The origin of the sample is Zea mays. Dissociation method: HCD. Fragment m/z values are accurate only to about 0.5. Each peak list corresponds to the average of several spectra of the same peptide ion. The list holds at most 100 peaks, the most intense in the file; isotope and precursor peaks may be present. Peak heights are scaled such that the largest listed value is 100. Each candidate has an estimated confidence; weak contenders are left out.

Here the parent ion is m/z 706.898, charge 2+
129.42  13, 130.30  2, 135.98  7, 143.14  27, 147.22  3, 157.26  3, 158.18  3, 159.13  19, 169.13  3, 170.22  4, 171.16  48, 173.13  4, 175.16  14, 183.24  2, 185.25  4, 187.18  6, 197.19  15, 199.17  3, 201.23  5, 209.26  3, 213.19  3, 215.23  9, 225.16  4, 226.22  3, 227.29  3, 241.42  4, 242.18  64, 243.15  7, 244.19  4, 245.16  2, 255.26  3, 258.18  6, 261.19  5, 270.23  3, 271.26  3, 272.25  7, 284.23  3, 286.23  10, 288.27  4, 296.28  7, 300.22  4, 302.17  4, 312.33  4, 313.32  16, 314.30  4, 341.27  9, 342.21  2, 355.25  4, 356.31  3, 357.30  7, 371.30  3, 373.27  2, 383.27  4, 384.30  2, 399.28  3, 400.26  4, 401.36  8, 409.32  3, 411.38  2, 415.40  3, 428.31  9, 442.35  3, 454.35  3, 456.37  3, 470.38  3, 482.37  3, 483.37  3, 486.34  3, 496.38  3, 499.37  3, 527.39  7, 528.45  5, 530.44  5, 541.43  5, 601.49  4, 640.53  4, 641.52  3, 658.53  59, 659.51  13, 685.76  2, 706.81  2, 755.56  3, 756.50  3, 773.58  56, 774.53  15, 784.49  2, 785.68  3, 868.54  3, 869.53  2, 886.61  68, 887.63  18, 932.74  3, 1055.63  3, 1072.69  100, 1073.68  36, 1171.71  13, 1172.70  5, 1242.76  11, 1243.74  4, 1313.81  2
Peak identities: 175.16 (y1 +R), 288.27 (y2 +L), 401.36 (y3 +L), 530.44 (y4 +E), 601.49 (y5 +A), 658.53 (y6 +G), 773.58 (y7 +D), 886.61 (y8 +L), 1072.69 (y9 +W), 1171.71 (y10 +V), 1242.76 (y11 +A), 1313.81 (y12 +A), 171.16 (b2 +VA), 242.18 (b3 +A), 341.27 (b4 +V), 527.39 (b5 +W), 157.26 (y1-H2O), 158.18 (y1-NH3), 270.23 (y2-H2O), 756.50 (y7-NH3), 868.54 (y8-H2O), 1055.63 (y9-NH3), 143.14 (a2), 313.32 (a4), 499.37 (a5), 784.49 (a8), 159.13 (imm. W), 659.51 (y6 M+1), 774.53 (y7 M+1), 887.63 (y8 M+1), 1073.68 (y9 M+1), 1172.70 (y10 M+1), 1243.74 (y11 M+1)
Peptide: VAAVWLDGAELLR
Chance of being right: 0.99